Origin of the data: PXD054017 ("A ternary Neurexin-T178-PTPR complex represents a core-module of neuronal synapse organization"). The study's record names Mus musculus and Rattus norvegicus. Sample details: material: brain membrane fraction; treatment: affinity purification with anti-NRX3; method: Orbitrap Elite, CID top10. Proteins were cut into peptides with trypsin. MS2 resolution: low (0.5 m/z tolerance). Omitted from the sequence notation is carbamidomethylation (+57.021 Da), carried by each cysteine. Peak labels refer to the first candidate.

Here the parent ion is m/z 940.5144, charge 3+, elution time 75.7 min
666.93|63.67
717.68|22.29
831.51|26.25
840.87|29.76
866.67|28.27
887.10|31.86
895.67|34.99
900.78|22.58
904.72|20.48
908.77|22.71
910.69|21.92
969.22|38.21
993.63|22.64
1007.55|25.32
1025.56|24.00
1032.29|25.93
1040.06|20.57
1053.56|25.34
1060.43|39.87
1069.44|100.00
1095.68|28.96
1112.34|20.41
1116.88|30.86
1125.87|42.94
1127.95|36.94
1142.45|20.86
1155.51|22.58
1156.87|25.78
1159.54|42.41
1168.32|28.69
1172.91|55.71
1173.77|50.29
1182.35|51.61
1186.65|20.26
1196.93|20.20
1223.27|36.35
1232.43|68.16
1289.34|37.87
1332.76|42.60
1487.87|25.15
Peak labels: 1332.76 (y12), 666.93 (y12^2), 717.68 (y13^2), 895.67 (y16^2), 969.22 (y17^2), 1025.56 (y18^2), 1069.44 (y19^2), 1125.87 (y20^2), 1182.35 (y21^2), 1159.54 (b11), 1487.87 (b14), 1168.32 (b21^2), 1196.93 (b22^2), 1232.43 (b23^2)
Proposed sequence: AAQSVLISLFELNTPEFTM[+15.9949]LLGALPK
Reliability: fairly high, 90%
PTMs: oxidation on M19 | Chemical formula: C130H211N29O38S | Theoretical neutral mass: 2818.5191 Da | Error: +0.8 ppm | Backbone bonds with an ion: 12 of 25 | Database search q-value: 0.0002 | Order taken from the database: A1-V5, L12-N13, P15-L21, L24-K26